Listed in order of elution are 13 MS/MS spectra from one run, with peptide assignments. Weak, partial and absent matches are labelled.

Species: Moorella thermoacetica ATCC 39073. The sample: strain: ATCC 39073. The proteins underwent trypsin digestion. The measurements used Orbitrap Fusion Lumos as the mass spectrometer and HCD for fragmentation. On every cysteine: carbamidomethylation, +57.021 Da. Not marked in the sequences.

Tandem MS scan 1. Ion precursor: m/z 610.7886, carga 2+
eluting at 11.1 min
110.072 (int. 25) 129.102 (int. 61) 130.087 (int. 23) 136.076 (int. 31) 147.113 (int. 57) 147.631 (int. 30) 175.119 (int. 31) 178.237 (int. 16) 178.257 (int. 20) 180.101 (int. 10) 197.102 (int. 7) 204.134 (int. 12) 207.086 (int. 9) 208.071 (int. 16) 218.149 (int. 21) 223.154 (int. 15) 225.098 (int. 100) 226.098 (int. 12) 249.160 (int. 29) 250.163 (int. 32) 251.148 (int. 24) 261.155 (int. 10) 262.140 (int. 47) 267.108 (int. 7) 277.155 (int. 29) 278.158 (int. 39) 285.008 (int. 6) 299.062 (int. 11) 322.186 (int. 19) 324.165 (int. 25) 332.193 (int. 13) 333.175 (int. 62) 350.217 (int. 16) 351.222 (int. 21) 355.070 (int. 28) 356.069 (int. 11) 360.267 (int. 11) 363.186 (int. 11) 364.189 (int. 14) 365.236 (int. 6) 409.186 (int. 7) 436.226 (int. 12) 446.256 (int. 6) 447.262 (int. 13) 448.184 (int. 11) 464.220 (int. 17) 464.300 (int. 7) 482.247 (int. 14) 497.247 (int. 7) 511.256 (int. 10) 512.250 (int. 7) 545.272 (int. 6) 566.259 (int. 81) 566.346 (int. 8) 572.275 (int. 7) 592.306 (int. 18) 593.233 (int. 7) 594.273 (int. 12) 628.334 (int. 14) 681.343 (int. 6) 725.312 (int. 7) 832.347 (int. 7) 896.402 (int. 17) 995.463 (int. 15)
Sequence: SHVATDNYAGGK as its M+1 isotope
Confidence: confident, 99%
Annotation: 225.10 = b2, 129.10 = y1-H2O, 147.11 = y1, 136.08 = Imm-Y, 324.17 = b3, 110.07 = Imm-H, 130.09 = y1-NH3, 896.40 = y9, 995.46 = y10, 332.19 = y4, 204.13 = y2, 261.16 = y3, 207.09 = b2-H2O, 197.10 = a2, 725.31 = b7

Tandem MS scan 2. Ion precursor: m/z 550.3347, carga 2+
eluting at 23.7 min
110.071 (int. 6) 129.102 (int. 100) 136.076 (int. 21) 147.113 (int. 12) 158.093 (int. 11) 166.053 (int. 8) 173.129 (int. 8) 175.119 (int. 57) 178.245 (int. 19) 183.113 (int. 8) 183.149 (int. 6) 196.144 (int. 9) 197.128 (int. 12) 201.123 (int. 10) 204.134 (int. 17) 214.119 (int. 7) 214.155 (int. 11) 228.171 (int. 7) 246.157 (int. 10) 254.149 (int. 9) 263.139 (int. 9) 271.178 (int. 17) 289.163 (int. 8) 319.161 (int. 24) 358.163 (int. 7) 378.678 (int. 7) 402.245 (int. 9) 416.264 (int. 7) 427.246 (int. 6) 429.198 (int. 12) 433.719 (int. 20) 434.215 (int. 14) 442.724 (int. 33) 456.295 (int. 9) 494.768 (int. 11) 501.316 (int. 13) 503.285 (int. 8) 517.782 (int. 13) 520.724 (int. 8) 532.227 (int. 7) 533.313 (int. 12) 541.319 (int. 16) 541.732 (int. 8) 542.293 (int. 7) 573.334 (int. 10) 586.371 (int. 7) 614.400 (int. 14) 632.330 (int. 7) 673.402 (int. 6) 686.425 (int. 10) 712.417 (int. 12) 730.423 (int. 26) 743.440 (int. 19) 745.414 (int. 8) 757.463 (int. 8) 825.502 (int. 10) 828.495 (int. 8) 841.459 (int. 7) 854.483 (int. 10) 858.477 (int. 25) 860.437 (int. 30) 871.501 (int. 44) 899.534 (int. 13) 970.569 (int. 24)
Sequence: KVQEIVLGGR as its M+1 isotope
Confidence: confident, 99%
Annotation: 175.12 = y1, 871.50 = y8, 970.57 = y9, 743.44 = y7, 541.32 = prec-NH3++, 614.40 = y6, 501.32 = y5, 158.09 = y1-NH3, 402.25 = y4, 289.16 = y3, 228.17 = b2, 427.25 = y8-H2O++

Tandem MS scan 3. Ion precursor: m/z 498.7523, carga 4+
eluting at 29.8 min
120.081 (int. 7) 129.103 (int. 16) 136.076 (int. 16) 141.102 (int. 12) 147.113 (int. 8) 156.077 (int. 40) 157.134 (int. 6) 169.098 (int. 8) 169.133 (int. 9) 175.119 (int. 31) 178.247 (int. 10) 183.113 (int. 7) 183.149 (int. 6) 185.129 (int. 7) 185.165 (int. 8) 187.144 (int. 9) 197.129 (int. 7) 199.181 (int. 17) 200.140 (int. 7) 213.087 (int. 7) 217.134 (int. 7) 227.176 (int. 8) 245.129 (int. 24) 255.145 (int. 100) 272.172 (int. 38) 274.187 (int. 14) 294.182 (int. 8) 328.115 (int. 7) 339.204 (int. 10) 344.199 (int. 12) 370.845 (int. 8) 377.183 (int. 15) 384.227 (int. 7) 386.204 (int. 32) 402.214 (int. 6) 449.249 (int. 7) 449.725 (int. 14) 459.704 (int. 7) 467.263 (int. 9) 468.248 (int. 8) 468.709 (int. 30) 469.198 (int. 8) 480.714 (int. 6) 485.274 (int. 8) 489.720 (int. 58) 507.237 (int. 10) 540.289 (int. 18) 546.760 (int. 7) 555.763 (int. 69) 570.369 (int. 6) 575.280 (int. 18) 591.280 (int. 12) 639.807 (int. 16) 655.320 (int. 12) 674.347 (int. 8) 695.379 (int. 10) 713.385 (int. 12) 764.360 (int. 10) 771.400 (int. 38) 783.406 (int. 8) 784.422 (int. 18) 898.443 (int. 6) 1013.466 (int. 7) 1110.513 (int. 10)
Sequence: QVGVTIDPAPDDKDHEVR as its M+1 isotope
Confidence: confident, 99%
Annotation: 555.76 = y9++, 386.20 = y3-NH3, 175.12 = y1, 540.29 = y4, 639.81 = y11++, 449.73 = y7++, 274.19 = y2, 713.39 = b7, 591.28 = y10++, 655.32 = y5, 507.24 = y8++, 695.38 = b7-H2O, 1110.51 = y9, 467.26 = b5-H2O, 468.25 = b5-NH3, 783.41 = y6, 485.27 = b5, 370.85 = y9+++, 200.14 = a2, 1013.47 = y8, 384.23 = b4, 328.12 = int PDD, 546.76 = y9-H2O++, 898.44 = y7

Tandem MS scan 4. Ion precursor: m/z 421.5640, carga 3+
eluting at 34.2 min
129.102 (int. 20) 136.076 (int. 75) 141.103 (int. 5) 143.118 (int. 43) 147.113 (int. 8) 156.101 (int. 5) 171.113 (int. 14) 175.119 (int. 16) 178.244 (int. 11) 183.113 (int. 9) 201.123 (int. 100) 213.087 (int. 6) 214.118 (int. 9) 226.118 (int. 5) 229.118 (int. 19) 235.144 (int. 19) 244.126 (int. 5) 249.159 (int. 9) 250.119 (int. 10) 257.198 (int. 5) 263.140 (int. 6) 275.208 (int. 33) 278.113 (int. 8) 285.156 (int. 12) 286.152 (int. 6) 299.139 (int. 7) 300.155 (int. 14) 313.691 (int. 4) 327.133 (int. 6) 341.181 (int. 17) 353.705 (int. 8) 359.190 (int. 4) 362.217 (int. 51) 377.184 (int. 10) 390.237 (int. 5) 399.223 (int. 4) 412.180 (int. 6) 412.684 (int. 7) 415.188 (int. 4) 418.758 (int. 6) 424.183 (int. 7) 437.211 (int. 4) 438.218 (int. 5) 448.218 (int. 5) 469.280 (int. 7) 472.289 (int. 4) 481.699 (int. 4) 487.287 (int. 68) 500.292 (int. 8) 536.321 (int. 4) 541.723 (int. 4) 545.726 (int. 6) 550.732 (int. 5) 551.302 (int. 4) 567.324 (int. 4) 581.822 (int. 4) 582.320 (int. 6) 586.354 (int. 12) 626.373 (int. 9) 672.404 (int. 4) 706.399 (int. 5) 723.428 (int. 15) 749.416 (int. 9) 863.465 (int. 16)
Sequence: DLAVNYVPDKK as its M+1 isotope
Confidence: confident, 99%
Annotation: 201.12 = a2, 136.08 = Imm-Y, 487.29 = y4, 143.12 = int AV-CO, 275.21 = y2, 129.10 = y1-H2O, 235.14 = y4-H2O++, 229.12 = b2, 341.18 = int PDK, 863.47 = y7, 300.16 = b3, 171.11 = int AV, 285.16 = int AVN, 586.35 = y5, 377.18 = int VNY, 250.12 = int NY-CO, 214.12 = int VN, 749.42 = y6, 147.11 = y1, 278.11 = int NY, 469.28 = y4-H2O, 263.14 = int YV, 213.09 = int PD, 390.24 = y3, 448.22 = int AVNY, 257.20 = y2-H2O, 399.22 = b4

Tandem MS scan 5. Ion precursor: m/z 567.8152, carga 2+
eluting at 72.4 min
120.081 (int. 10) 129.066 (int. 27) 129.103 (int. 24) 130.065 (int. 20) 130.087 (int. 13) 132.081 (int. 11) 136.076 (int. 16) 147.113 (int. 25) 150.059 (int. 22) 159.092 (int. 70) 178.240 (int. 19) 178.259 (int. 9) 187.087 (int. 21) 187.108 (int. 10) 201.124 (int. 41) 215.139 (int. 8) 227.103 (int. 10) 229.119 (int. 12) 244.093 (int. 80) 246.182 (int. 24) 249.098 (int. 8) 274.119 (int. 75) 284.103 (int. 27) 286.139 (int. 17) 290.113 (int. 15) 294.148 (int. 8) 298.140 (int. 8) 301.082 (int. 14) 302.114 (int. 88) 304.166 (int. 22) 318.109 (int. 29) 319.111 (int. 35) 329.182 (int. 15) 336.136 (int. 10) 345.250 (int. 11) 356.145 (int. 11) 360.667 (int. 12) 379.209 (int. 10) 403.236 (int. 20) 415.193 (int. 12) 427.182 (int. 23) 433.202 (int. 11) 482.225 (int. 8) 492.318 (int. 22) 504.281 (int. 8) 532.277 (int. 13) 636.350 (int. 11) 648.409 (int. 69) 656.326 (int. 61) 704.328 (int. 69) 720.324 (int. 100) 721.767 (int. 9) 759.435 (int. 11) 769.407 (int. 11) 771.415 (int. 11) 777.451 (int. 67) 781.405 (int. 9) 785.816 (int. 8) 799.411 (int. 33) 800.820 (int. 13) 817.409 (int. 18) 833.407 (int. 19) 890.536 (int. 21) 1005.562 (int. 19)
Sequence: GADLEGVFVVK as its M+1 isotope
Confidence: confident, 99%
Annotation: 244.09 = b3, 648.41 = y6, 777.45 = y7, 129.07 = b2, 147.11 = y1, 129.10 = y1-H2O, 246.18 = y2, 304.17 = int GVF, 492.32 = y4, 890.54 = y8, 403.24 = int GVFV, 1005.56 = y9, 286.14 = int EGV, 130.09 = y1-NH3, 345.25 = y3, 759.44 = y7-H2O, 120.08 = Imm-F

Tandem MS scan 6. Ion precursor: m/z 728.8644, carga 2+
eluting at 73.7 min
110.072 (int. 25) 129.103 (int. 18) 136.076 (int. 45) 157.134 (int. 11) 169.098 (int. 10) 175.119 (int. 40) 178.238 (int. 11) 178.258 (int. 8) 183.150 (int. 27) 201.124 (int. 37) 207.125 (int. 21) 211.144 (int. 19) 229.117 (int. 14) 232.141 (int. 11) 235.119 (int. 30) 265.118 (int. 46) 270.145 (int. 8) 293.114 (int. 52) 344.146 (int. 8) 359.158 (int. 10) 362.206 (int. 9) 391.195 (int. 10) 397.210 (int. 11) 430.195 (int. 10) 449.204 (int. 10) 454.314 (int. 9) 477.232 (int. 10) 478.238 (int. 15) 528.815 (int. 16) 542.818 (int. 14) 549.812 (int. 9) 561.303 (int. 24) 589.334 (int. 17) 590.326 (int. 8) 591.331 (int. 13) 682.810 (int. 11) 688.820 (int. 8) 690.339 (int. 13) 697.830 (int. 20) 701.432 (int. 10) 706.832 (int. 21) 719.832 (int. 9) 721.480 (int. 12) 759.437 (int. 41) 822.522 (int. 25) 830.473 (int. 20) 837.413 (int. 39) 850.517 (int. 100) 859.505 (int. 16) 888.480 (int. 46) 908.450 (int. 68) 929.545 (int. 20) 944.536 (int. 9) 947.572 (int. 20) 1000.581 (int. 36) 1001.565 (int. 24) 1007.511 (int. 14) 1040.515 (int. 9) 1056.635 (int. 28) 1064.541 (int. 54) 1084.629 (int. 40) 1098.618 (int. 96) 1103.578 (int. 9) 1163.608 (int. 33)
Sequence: YEVGVAFEGISER as its M+1 isotope
Confidence: confident, 99%
Annotation: 908.45 = y8, 1064.54 = y10, 293.11 = b2, 265.12 = a2, 136.08 = Imm-Y, 175.12 = y1, 837.41 = y7, 1163.61 = y11, 561.30 = y5, 1007.51 = y9, 690.34 = y6, 449.20 = b4, 391.20 = y3

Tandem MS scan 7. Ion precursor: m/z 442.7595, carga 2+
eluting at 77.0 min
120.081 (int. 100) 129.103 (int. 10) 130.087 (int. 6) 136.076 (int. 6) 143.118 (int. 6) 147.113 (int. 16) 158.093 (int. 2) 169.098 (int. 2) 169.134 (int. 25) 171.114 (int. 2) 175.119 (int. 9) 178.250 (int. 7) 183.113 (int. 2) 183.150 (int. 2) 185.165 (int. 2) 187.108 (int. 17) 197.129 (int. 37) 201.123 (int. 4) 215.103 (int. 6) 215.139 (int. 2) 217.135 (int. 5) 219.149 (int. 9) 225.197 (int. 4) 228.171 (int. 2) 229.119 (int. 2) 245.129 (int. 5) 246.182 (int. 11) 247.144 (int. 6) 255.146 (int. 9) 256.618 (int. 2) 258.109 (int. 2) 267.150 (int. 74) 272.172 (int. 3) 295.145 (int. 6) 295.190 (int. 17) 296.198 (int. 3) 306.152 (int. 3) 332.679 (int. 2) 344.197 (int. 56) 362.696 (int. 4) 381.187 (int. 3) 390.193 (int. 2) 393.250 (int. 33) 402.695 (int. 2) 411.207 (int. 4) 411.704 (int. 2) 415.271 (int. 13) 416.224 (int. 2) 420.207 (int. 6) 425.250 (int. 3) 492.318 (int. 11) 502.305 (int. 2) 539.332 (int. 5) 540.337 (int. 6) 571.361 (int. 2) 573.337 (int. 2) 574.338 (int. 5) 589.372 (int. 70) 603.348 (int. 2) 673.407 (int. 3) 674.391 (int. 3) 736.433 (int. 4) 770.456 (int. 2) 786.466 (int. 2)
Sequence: FFPVFVK as its M+1 isotope
Confidence: confident, 99%
Annotation: 120.08 = Imm-F, 267.15 = a2, 589.37 = y5, 344.20 = int FPV, 197.13 = int PV, 393.25 = y3, 169.13 = int PV-CO, 295.19 = y5++, 147.11 = y1, 246.18 = y2, 492.32 = y4, 129.10 = y1-H2O, 219.15 = int VF-CO, 130.09 = y1-NH3, 295.15 = b2, 247.14 = int VF, 245.13 = int FP, 217.14 = int FP-CO, 228.17 = y2-H2O

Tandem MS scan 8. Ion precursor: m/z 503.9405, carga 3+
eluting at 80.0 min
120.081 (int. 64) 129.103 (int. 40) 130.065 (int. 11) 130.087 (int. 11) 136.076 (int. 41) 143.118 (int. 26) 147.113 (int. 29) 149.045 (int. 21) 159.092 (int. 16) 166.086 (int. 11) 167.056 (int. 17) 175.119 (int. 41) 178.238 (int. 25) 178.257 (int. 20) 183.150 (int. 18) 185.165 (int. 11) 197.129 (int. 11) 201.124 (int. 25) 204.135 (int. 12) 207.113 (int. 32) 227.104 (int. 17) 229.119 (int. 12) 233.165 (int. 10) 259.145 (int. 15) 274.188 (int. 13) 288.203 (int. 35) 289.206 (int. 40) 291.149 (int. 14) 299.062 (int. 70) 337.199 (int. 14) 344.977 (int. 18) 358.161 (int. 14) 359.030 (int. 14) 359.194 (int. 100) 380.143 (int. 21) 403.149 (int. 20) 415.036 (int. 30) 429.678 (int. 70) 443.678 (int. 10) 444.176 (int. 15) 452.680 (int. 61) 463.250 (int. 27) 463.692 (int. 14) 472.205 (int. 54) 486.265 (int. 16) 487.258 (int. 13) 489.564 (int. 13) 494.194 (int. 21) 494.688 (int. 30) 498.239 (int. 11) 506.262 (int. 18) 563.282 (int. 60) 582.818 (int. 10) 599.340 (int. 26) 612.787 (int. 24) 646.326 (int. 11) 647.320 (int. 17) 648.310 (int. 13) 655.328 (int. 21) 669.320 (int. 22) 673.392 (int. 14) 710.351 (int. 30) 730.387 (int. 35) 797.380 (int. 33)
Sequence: LKDLEISFGFPDK as its M+1 isotope
Confidence: confident, 99%
Annotation: 359.19 = y3, 120.08 = Imm-F, 563.28 = y5, 129.10 = y1-H2O, 797.38 = y7, 710.35 = y6, 147.11 = y1, 599.34 = b5, 506.26 = y4, 358.16 = int DLE, 130.09 = y1-NH3

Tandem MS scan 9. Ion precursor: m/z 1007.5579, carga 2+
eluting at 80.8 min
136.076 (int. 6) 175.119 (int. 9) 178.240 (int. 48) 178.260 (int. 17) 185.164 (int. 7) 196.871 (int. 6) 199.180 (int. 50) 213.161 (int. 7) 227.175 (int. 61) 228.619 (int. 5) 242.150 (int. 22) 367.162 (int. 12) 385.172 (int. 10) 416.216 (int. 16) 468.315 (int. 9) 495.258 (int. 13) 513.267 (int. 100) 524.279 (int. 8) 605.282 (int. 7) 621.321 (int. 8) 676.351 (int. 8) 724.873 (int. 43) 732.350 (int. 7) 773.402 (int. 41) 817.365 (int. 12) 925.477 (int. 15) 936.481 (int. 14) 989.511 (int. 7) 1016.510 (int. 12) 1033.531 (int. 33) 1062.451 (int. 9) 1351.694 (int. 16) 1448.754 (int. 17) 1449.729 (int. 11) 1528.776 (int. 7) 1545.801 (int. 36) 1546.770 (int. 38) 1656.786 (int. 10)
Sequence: LIIQPPPSLEGNIQPPGDK as its M+1 isotope
Confidence: fairly confident, 90%
Annotation: 513.27 = y5, 227.18 = b2, 199.18 = a2, 724.87 = y14++, 773.40 = y15++, 1545.80 = y15, 242.15 = int IQ, 1448.75 = y14, 416.22 = y4, 1351.69 = y13, 925.48 = y9, 495.26 = y5-H2O, 367.16 = int PPGD, 468.32 = b4, 676.35 = y13++, 1528.78 = y15-NH3

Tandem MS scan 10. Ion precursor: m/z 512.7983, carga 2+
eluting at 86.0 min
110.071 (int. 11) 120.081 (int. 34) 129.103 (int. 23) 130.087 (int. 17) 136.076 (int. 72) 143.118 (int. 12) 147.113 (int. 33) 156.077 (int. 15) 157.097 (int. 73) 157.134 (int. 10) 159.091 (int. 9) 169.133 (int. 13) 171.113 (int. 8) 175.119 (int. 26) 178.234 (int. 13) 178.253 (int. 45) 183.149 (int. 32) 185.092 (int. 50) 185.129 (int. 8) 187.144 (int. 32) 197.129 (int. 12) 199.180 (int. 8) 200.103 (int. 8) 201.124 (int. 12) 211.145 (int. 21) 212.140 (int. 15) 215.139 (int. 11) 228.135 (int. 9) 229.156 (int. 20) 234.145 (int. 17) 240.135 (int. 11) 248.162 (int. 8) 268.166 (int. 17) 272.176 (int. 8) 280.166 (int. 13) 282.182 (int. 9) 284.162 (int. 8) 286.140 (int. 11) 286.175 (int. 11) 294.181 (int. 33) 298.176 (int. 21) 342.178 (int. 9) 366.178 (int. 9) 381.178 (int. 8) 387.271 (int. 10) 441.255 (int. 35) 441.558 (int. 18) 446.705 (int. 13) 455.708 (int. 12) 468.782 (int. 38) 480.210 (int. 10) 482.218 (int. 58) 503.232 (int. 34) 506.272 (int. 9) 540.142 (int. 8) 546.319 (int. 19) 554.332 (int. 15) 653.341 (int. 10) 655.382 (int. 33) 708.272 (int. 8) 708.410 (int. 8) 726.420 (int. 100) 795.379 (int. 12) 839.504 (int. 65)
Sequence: SPLATIFFK as its M+1 isotope
Confidence: confident, 99%
Annotation: 726.42 = y6, 157.10 = a2, 839.50 = y7, 185.09 = b2, 468.78 = y8++, 120.08 = Imm-F, 294.18 = y2, 655.38 = y5, 147.11 = y1, 183.15 = int PL-CO, 187.14 = int TI-CO, 129.10 = y1-H2O, 211.15 = int PL, 298.18 = b3, 268.17 = int LAT-H2O, 130.09 = y1-NH3, 554.33 = y4, 280.17 = b3-H2O, 197.13 = int TI-H2O, 215.14 = int TI, 286.18 = int LAT, 157.13 = int LA-CO, 282.18 = int PLA, 708.41 = y6-H2O, 185.13 = int LA

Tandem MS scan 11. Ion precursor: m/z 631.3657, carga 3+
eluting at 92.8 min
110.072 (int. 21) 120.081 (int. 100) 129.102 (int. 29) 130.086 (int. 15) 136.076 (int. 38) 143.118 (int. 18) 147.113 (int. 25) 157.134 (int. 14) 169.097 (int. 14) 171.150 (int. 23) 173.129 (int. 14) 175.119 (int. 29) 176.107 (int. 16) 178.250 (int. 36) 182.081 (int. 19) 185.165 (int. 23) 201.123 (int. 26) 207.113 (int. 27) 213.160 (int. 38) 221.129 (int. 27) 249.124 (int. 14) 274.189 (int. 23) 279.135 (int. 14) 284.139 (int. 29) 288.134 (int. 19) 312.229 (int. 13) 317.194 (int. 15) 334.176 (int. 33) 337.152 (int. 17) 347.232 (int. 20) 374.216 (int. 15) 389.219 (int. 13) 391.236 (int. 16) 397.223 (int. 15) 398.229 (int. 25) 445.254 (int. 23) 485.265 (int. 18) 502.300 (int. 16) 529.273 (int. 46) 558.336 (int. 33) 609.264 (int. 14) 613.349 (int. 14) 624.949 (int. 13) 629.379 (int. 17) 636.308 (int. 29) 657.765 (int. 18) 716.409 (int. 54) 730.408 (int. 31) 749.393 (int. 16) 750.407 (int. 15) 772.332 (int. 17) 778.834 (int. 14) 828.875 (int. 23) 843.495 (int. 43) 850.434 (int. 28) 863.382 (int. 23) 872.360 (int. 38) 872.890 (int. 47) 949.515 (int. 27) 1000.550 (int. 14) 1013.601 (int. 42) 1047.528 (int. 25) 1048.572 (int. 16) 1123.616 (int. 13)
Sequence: VVPNTPALVGAGVSALAAGAR as its M+1 isotope
Confidence: fairly confident, 90%
Annotation: 716.41 = y8, 558.34 = y6, 175.12 = y1, 445.25 = y5, 171.15 = a2, 629.38 = y7, 374.22 = y4, 1000.55 = y12

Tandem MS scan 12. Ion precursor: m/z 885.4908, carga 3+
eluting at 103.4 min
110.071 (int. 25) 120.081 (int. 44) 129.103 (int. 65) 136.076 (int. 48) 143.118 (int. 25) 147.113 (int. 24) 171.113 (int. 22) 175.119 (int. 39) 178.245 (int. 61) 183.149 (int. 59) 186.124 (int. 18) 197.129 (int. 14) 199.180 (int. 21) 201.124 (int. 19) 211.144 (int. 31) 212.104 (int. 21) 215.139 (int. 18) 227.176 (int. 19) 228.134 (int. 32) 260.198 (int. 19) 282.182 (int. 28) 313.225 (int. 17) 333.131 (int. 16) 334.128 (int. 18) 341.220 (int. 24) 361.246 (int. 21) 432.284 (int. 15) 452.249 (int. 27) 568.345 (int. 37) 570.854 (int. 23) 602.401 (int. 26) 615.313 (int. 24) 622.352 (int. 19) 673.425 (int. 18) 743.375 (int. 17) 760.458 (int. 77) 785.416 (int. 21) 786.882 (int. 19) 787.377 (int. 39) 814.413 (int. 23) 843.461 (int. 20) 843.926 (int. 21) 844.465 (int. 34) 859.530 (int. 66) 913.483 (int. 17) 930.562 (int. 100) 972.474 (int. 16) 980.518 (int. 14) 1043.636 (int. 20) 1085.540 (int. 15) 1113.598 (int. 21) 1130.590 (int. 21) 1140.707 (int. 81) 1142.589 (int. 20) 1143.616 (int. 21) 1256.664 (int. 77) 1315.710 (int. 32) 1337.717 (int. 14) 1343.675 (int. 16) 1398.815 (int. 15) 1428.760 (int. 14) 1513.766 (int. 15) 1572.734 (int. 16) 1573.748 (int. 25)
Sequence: VAPSGPIYQAGTLSGNPLAVSAGLATLK as its M+1 isotope
Confidence: confident, 99%
Annotation: 930.56 = y10, 1140.71 = y12, 760.46 = y8, 859.53 = y9, 129.10 = y1-H2O, 136.08 = Imm-Y, 282.18 = int PLA, 452.25 = int PSGPI, 143.12 = a2, 615.31 = int PSGPIY, 147.11 = y1, 570.85 = y12++, 171.11 = b2, 361.25 = y3, 785.42 = b8, 1043.64 = y11, 1142.59 = b12, 260.20 = y2, 622.35 = b7, 673.43 = y7, 913.48 = b9, 1398.82 = y15, 1513.77 = b16, 432.28 = y4

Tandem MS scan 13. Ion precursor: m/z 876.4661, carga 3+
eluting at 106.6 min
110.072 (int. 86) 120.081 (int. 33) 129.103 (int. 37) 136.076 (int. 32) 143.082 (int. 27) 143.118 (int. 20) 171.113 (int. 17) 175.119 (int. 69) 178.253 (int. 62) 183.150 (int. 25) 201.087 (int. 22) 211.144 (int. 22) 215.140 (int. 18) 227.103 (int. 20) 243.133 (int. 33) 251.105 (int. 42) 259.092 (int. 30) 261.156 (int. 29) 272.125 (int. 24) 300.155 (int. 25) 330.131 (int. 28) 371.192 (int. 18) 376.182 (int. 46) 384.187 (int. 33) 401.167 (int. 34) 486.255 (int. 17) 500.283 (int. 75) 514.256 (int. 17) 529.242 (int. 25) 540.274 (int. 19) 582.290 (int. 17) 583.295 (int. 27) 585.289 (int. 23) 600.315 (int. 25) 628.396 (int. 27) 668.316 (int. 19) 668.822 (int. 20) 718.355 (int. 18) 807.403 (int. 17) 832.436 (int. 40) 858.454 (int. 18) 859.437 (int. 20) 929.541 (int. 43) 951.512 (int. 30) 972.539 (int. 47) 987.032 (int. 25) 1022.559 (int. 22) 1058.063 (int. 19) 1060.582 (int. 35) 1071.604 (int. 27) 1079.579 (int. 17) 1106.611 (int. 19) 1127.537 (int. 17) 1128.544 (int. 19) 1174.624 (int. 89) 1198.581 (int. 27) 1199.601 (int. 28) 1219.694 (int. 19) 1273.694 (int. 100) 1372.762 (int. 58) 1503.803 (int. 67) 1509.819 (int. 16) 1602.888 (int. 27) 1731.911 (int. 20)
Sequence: DYIHVEDLAAAHVLALEYLLDGGK as its M+2 isotope
Confidence: tentative, 55%
Annotation: 1273.69 = y12-NH3, 1174.62 = y11-NH3, 110.07 = Imm-H, 376.18 = y4, 251.11 = a2, 129.10 = y1-H2O, 1060.58 = y10-H2O, 136.08 = Imm-Y, 261.16 = y3, 1198.58 = b11, 300.16 = int DLA, 529.24 = b4, 668.82 = b12++ iso1, 1731.91 = b16, 668.32 = b12++, 1128.54 = b10 iso1, 371.19 = int DLAA, 1127.54 = b10